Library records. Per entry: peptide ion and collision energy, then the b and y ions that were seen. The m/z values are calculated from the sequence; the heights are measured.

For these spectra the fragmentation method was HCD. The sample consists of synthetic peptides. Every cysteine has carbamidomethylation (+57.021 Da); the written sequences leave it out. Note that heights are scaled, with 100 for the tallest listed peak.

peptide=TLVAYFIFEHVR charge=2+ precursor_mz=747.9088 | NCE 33
175.119|9 y1
215.139|100 b2
274.187|6 y2
314.207|40 b3
385.245|16 b4
400.724|2 y6++
411.246|17 y3
474.259|5 y7++
540.289|12 y4
548.308|3 b5
555.790|7 y8++
591.309|6 y9++
640.843|5 y10++
687.357|38 y5
695.376|2 b6
800.441|36 y6
947.510|57 y7
1110.573|47 y8
1181.610|58 y9
1280.679|24 y10

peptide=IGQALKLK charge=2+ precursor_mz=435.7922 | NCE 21
147.113|18 y1
171.113|24 b2
260.197|10 y2
299.171|18 b3
350.739|41 y6++
370.208|14 b4
379.250|69 y7++
388.292|12 y3
483.293|8 b5
501.376|24 y4
572.413|53 y5
611.388|8 b6
700.472|27 y6
724.472|18 b7
757.493|100 y7

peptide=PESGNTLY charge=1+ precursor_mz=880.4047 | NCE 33
182.081|5 y1
227.103|100 b2
295.165|13 y2
314.135|75 b3
371.156|28 b4
485.199|79 b5
586.247|56 b6
654.309|51 y6
699.331|39 b7

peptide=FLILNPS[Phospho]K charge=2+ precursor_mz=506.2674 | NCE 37
147.113|51 y1
261.160|100 b2
411.164|11 y3
525.207|8 y4
638.291|8 y5
751.375|14 y6

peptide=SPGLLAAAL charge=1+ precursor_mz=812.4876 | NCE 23
355.198|8 b4
458.297|7 y5
468.282|32 b5
539.319|45 b6
571.381|1 y6
610.356|82 b7
628.403|3 y7
681.393|100 b8
725.456|2 y8

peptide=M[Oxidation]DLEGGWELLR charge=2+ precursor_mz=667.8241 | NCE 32
175.119|24 y1
263.070|70 b2
288.203|14 y2
376.154|56 b3
401.287|17 y3
505.196|8 b4
530.330|16 y4
716.409|9 y5
773.430|22 y6
830.452|100 y7
959.495|83 y8
1072.579|33 y9
1187.605|11 y10

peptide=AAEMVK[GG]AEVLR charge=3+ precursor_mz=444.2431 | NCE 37
143.081|33 b2
175.119|30 y1
272.124|20 b3
288.203|16 y2
387.271|29 y3
403.165|3 b4
415.248|6 y6++
464.782|4 y7++
516.314|42 y4
587.351|100 y5
829.489|38 y6
928.557|14 y7
1059.598|4 y8

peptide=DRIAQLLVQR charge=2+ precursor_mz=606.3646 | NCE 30
175.119|15 y1
272.135|6 b2
303.178|2 y2
385.219|4 b3
402.246|2 y3
405.745|1 b7++
456.257|1 b4
515.330|3 y4
548.851|100 y9++
628.414|4 y5
697.399|4 b6
756.473|4 y6
810.483|8 b7
827.510|8 y7
909.552|8 b8
940.594|8 y8
1037.610|7 b9

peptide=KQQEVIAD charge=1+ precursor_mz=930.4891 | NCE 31
257.161|25 b2
385.219|26 b3
514.262|26 b4
613.330|100 b5
726.414|98 b6
797.452|50 b7

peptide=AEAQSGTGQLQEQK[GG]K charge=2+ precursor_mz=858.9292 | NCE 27
147.113|10 y1
201.087|40 b2
272.124|25 b3
389.251|29 y2
400.183|23 b4
487.215|17 b5
517.309|22 y3
544.236|7 b6
615.826|6 y10++
645.284|11 b7
646.352|37 y4
659.341|23 y11++
702.305|3 b8
723.371|23 y12++
758.889|81 y13++
774.410|39 y5
785.876|5 b14++
823.411|11 y14++
830.364|14 b9
887.495|39 y6
943.448|13 b10
1015.553|15 y7
1071.506|10 b11
1072.575|70 y8
1173.622|29 y9
1200.549|9 b12
1230.644|79 y10
1317.676|100 y11
1328.608|5 b13
1445.734|5 y12
1516.771|8 y13
1570.746|4 b14

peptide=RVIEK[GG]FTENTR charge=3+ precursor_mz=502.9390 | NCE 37
175.119|12 y1
256.177|9 b2
276.167|7 y2
310.654|1 y5++
369.261|23 b3
370.724|4 b5++
390.210|33 y3
498.303|58 b4
519.252|48 y4
620.300|100 y5
740.441|10 b5
767.368|44 y6
1009.506|2 y7

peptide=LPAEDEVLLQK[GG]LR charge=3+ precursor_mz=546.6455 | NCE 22
175.119|12 y1
211.144|6 b2
265.674|3 y3++
282.181|1 b3
288.203|26 y2
329.703|14 y4++
386.245|46 y5++
411.224|2 b4
442.787|20 y6++
492.322|2 y7++
526.251|2 b5
530.341|49 y3
614.356|3 y9++
655.293|15 b6
658.399|100 y4
675.867|10 b11++
678.878|3 y10++
714.396|28 y11++
732.409|2 b12++
754.362|73 b7
762.923|41 y12++
771.484|46 y5
867.446|82 b8
884.568|8 y6
980.530|14 b9
1108.589|6 b10

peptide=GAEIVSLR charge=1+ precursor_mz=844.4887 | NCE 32
129.066|23 b2
175.119|100 y1
258.108|94 b3
288.203|16 y2
371.193|89 b4
375.235|18 y3
470.261|30 b5
474.303|9 y4
557.293|18 b6
587.388|92 y5
716.430|4 y6